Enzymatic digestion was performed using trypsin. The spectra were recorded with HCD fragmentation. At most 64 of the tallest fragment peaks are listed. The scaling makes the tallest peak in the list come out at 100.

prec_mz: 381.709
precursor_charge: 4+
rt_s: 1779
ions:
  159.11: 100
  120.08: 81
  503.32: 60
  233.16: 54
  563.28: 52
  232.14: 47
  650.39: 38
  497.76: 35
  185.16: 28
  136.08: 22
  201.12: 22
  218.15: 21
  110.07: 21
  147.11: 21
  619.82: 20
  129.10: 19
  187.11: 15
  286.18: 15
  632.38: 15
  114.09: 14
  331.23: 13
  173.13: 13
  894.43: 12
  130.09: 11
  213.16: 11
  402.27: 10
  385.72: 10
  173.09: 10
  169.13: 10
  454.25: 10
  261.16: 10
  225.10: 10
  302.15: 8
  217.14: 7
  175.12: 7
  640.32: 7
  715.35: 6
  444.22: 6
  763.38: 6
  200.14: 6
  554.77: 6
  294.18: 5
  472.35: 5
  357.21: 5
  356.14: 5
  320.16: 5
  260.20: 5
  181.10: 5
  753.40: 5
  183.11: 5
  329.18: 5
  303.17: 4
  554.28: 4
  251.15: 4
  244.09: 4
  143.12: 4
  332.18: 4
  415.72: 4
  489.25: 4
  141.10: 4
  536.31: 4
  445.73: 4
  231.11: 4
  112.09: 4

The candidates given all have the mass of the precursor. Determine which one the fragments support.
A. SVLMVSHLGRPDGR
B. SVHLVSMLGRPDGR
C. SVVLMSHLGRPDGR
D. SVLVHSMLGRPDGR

C (SVVLMSHLGRPDGR). Matching b and y ions: 10 for A, 7 for B, 13 for C and 8 for D.

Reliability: 0.99
Peak assignments:
m/z 175.12: y1
m/z 232.14: y2
m/z 444.22: y4
m/z 329.18: y6++
m/z 385.72: y7++
m/z 454.25: y8++
m/z 303.17: y8+++
m/z 497.76: y9++
m/z 332.18: y9+++
m/z 563.28: y10++
m/z 619.82: y11++
m/z 187.11: b2
m/z 286.18: b3
m/z 640.32: y6-NH3
m/z 753.40: y7-NH3
m/z 445.73: y8-NH3++
m/z 489.25: y9-NH3++
m/z 554.28: y10-H2O++
m/z 554.77: y10-NH3++
m/z 159.11: a2
m/z 356.14: MSH internal
m/z 110.07: Imm-H
m/z 112.09: Imm-R-NH3
Probably mixed in: LFTALAK [z=2] - y1 147.11, y2 218.15, b2 261.16, y3 331.23, y4 402.27, y5 503.32, y6 650.39